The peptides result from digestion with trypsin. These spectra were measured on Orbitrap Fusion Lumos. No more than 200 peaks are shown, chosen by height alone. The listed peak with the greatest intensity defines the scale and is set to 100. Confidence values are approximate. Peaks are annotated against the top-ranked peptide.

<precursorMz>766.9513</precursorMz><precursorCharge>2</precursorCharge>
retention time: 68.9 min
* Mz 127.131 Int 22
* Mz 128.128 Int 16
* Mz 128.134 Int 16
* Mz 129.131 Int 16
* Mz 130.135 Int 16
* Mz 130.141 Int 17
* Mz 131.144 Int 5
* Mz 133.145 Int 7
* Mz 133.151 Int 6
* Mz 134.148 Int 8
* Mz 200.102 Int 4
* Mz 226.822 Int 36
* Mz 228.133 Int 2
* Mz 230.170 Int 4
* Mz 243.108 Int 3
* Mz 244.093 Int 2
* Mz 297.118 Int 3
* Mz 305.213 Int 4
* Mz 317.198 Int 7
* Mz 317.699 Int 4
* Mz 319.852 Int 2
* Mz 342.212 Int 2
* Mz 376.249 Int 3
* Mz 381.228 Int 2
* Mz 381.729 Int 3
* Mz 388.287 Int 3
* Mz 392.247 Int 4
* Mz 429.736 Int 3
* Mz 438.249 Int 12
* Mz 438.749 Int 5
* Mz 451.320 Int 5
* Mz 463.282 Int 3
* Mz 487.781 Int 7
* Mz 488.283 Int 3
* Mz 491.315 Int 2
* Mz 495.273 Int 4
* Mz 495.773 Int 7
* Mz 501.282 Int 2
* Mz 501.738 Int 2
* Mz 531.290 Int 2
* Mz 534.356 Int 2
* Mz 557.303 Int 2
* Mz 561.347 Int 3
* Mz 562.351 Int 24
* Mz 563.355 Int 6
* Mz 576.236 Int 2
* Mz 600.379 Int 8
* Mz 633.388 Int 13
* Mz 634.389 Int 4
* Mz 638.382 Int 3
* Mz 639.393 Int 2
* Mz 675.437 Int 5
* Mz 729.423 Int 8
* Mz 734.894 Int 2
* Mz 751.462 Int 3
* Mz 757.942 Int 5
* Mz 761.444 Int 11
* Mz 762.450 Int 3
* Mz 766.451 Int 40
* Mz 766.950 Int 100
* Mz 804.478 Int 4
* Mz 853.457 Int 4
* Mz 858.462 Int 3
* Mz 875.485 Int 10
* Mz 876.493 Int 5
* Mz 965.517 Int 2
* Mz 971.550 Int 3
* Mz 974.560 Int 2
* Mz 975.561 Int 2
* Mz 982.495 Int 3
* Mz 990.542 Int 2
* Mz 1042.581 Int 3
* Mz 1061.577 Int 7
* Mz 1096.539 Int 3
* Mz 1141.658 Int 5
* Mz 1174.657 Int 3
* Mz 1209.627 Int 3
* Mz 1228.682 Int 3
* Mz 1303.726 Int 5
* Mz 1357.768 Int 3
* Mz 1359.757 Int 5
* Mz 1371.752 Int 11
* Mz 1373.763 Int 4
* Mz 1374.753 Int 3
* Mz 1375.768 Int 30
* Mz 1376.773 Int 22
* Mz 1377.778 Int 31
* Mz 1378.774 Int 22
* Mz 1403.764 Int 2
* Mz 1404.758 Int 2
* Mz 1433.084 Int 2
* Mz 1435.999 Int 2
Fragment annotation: y(6) (600.379); y(7) (729.423); y(8) (858.462); y(8)++ (429.736); y(9) (971.550); y(10) (1042.581); y(11) (1141.658); b(1) (392.247); b(2) (491.315); b(3) (562.351); b(4) (675.437); b(5) (804.478); b(7) (990.542); b(8) (1061.577); b(9) (1174.657); y(3)-NH3 (342.212); a(3) (534.356); prec-H2O++ (757.942); prec++ (766.950); intact tag (305.213); reporter (127.131); reporter (128.128); reporter (128.134); reporter (129.131); reporter (130.135); reporter (130.141); reporter (131.144); reporter (133.145); reporter (133.151); reporter (134.148); b(3) 13C (563.355)
Shortlist:
- (+304.21)-SVALEEGAILAR (confidence 99%)
Mods: a TMTpro tag on the N-terminus
Theoretical neutral mass: 1531.8894 Da
Bonds covered: 9 of 11
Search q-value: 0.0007
Precursor neutral mass: 1531.888 Da